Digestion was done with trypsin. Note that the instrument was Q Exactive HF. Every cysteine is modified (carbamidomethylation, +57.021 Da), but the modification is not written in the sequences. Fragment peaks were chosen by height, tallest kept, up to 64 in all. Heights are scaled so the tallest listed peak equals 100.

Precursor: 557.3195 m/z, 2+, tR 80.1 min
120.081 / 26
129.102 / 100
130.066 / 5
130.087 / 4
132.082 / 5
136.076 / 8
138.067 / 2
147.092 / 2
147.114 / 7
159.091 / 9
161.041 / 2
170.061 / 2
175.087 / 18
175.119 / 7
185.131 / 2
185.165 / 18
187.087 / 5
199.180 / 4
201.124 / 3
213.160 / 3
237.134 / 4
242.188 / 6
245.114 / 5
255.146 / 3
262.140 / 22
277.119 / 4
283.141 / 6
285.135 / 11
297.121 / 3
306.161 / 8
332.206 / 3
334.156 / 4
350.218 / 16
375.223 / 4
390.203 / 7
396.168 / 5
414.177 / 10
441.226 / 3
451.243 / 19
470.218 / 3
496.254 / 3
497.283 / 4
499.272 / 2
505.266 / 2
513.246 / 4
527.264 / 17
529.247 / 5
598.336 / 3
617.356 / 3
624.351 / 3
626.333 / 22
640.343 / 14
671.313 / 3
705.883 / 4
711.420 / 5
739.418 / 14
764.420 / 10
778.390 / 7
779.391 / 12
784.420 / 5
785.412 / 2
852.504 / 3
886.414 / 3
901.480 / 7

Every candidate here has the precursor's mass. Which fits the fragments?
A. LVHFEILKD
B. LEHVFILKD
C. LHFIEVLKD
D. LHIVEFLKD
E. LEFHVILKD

A, sequence LVHFEILKD. Matched b and y ions stand at 12 for A, 5 for B, 5 for C, 4 for D and 7 for E.

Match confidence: very strong
Ions assigned:
Imm-F 120.08
y(2) 262.14
b(5) 626.33
y(7)(2+) 451.24
a(2) 185.17
int(HFEI) 527.26
b(3) 350.22
b(6) 739.42
y(6) 764.42
int(HFE) 414.18
y(7) 901.48
int(FEI) 390.20
y(2)-17 245.11
a(6) 711.42
int(HFE-18) 396.17
b(4) 497.28
y(3) 375.22
int(VHFE) 513.25
b(7) 852.50
b(2) 213.16
y(5) 617.36
b(3)-18 332.21
a(5) 598.34